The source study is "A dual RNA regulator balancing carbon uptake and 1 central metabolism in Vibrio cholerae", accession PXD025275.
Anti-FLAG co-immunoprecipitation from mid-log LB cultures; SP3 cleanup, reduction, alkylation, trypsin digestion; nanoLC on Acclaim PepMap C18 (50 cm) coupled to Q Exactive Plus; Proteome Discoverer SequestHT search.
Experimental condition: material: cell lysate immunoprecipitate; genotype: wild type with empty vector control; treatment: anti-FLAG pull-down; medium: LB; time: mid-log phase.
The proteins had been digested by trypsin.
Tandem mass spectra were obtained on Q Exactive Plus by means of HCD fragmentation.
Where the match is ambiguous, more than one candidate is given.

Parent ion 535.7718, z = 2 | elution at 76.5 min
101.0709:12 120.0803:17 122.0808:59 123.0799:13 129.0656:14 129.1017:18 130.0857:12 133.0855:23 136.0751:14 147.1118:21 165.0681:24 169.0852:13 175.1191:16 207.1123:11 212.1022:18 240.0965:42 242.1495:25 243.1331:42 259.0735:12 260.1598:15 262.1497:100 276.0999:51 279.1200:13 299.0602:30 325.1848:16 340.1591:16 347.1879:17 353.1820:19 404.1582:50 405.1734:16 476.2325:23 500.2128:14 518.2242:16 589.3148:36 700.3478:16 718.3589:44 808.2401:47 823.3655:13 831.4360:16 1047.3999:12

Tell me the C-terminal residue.
Lysine, K.

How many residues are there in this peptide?
Residue count: 9.

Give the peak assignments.
147.1118 (y(1)), 347.1879 (y(3)), 476.2325 (y(4)), 589.3148 (y(5)), 718.3589 (y(6)), 831.4360 (y(7)), 240.0965 (b(2)), 353.1820 (b(3)), 129.1017 (y(1)-H2O), 130.0857 (y(1)-NH3), 700.3478 (y(6)-H2O), 212.1022 (a(2)), 325.1848 (a(3)), 101.0709 (immonium Q)

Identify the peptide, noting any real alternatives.
[Gln->pyro-Glu]-QQIELEAEK [99%]

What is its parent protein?
tRNA dimethylallyltransferase (miaA, Q9KV12), residues 127 to 135.

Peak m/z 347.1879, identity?
The signal at m/z 347.1879 is annotated y(3): the last 3 residues (AEK), charge 1+.

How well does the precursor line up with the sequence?
Calculation gives m/z 535.7719, hence an error of -0.1 ppm.